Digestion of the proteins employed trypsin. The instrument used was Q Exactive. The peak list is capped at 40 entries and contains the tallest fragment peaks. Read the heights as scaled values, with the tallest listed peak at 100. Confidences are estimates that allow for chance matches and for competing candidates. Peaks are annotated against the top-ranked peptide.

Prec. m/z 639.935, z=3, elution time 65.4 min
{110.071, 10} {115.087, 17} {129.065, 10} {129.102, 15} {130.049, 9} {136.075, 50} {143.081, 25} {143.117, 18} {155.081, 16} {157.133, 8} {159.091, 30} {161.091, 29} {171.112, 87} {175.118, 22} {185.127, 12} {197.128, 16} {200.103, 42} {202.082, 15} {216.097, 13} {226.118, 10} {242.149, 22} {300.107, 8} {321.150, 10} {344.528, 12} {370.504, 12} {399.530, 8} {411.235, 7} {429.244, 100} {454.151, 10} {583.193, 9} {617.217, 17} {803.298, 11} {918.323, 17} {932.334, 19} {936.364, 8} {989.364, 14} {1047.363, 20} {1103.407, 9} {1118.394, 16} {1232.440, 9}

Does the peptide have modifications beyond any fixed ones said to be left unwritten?
Yes; glutathionylation on C14.

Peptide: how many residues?
It has 15 residues.

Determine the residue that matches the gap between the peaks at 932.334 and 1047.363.
Here the gap is 115.029, a match for aspartate (D) with its residue mass of 115.027.

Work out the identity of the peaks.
{"y1 +R": 175.118, "y2 +C[+305.0682]": 583.193, "y4 +WY": 932.334, "y5 +D": 1047.363, "y6 +A": 1118.394, "y7 +N": 1232.440, "y11 2+": 803.298, "b2 +IG": 171.112, "b3 +A": 242.149, "a2": 143.117, "internal GAA": 200.103, "Y immonium": 136.075, "W immonium": 159.091}

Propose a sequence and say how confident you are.
IGAAASNTNADWYC[+305.0682]R
Certainty: probable, 90%